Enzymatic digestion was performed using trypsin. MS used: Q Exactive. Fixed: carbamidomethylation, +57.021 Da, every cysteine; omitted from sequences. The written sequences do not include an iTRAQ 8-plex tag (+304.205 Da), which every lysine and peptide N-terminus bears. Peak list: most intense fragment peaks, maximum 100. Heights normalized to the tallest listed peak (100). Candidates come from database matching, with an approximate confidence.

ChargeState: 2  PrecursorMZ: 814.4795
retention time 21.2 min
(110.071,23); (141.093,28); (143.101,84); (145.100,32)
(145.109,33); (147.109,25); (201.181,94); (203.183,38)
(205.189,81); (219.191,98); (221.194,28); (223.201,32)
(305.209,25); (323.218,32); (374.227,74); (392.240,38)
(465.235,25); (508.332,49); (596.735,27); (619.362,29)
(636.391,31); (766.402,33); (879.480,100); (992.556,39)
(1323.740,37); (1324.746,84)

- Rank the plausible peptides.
  CSTILLQGK
Certainty: 90%

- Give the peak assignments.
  {"whole tag": 305.21, "b1": 465.24, "y2": 508.33, "y3-NH3": 619.36, "y3": 636.39, "b4": 766.40, "b5": 879.48, "b6": 992.56}

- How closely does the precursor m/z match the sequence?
  m/z (calc) = 814.4867; error = -8.8 ppm.

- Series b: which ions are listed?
  b1, b4, b5 and b6.

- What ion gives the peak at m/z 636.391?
  At m/z 636.391: y3, corresponding to the last 3 residues (QGK), charge 1+.